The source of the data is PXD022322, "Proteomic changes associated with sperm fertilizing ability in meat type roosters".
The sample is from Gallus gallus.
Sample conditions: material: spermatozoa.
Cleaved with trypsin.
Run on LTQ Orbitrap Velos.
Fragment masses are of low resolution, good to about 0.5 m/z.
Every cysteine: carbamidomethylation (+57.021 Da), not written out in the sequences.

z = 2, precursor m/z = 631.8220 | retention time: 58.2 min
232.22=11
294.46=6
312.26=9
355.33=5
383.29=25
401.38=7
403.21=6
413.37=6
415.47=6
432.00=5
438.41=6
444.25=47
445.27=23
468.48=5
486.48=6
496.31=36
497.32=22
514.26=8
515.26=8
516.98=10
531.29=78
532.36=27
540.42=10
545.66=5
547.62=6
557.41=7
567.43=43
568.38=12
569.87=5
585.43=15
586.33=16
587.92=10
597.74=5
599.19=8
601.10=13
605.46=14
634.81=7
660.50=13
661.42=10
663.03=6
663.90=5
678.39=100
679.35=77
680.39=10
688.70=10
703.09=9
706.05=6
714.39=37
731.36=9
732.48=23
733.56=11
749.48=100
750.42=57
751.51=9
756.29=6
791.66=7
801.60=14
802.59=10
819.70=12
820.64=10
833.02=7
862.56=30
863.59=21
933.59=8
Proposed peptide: ETVALAFSPDGR
Certainty: 99%
Alternatives: -
Intensity explained: 63%
Cleavages seen: 8 of 11
From protein: Cilia and flagella associated protein 57 (CFAP57, A0A8V0ZRE1)
Organism: Gallus gallus
Fragment matches: 232.22 y2, 312.26 b3-H2O, 383.29 b4-H2O, 401.38 b4, 432.00 y8++, 444.25 y4, 486.48 a5, 496.31 b5-H2O, 514.26 y5-NH3 or b5, 516.98 y10++, 531.29 y5, 532.36 y5 iso1, 557.41 a6, 567.43 y11++ or b6-H2O, 585.43 b6, 678.39 y6, 714.39 b7-H2O, 732.48 b7, 733.56 b7 iso1, 749.48 y7, 750.42 y7 iso1, 862.56 y8, 863.59 y8 iso1, 933.59 y9